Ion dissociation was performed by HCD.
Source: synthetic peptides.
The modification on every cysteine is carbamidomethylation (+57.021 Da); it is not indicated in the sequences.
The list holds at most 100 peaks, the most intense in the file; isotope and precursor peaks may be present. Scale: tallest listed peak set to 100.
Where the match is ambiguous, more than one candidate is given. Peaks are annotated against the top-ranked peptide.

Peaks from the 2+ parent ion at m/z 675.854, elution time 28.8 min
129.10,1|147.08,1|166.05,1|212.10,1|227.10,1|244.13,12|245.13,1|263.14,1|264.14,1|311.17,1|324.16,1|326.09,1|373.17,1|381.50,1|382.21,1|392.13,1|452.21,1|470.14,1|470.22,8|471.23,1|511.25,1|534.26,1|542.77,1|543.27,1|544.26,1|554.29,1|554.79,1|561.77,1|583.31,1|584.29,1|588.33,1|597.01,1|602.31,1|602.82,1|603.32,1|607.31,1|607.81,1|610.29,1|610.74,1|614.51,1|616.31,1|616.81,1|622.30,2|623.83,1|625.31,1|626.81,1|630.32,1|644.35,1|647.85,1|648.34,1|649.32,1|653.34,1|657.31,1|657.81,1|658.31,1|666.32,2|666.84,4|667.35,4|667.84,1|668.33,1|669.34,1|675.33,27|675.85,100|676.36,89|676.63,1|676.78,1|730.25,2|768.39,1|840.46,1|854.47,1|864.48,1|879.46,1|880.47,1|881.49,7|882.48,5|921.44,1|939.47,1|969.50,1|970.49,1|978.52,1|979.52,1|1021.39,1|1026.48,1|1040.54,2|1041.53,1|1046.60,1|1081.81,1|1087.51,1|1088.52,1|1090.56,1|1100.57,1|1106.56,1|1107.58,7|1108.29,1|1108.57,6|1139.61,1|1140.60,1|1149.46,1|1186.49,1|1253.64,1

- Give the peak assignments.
  * 147.08 = y1
* 244.13 = y2
* 373.17 = y3
* 470.22 = y4
* 583.31 = y5
* 840.46 = y7
* 969.50 = y8
* 1040.54 = y9
* 1139.61 = y10
* 1253.64 = y11
* 212.10 = b2
* 311.17 = b3
* 382.21 = b4
* 511.25 = b5
* 667.35 = b6
* 768.39 = b7
* 881.49 = b8
* 978.52 = b9
* 1107.58 = b10
* 554.29 = b10^2
* 602.82 = b11^2
* 227.10 = y2-17
* 452.21 = y4-18
* 1090.56 = b10-17
* 675.85 = precursor^2
* 324.16 = int(PEP)
* 245.13 = y2+i
* 471.23 = y4+i
* 603.32 = b11^2+i
* 676.36 = precursor^2+i
* 979.52 = b9+i

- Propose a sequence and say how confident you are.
  * PNVAERTIPEPQ [confident, 99%]

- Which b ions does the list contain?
  b2, b3, b4, b5, b6, b7, b8, b9, b10 and b11.

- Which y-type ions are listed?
  y1, y2, y3, y4, y5, y7, y8, y9, y10 and y11.

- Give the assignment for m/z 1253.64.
  Assignment for m/z 1253.64: y11, i.e. the last 11 residues (NVAERTIPEPQ), charge 1+.